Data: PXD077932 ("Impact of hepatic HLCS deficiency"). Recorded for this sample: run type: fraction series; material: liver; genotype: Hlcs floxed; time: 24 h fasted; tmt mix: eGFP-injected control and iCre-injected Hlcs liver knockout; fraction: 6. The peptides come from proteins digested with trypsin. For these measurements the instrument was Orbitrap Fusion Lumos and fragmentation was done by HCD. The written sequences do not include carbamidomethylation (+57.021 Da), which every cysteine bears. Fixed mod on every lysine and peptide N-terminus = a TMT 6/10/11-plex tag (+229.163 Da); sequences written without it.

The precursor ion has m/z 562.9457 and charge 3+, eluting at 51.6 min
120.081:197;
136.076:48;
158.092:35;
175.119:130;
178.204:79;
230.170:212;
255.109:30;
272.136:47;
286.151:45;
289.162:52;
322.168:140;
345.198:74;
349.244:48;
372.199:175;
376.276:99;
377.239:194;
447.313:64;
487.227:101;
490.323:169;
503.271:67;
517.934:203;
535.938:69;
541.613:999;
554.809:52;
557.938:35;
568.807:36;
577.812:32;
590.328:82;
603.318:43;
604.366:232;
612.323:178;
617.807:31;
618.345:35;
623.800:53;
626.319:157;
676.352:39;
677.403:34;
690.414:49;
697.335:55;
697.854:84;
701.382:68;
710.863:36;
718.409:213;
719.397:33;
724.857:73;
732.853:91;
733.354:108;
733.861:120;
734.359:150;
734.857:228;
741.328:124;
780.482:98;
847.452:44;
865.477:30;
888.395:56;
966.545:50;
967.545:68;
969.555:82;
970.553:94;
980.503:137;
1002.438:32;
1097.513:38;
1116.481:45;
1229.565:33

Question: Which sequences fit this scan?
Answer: FLNNFDRDM[Oxidation]NR
P(correct): 0.99

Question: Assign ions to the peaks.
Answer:
imm(F)	120.081
y1-NH3	158.092
y1	175.119
whole tag	230.170
y2-NH3	272.136
y2	289.162
a1	349.244
y3-CH4SO	372.199
b1	377.239
y4-CH4SO	487.227
b2	490.323
p-CH4SO+++	541.613
b7++	568.807
b3	604.366
b8-NH3++	617.807
b8++	626.319
a4	690.414
b4-NH3	701.382
b4	718.409
b5	865.477
b6	980.503
Probably co-isolated: WTTTQYTEAK, 3+, precursor 562.98. Ions: y1 376.276, y2 447.313, b3 618.345, y4 677.403, b4 719.397, b5 847.452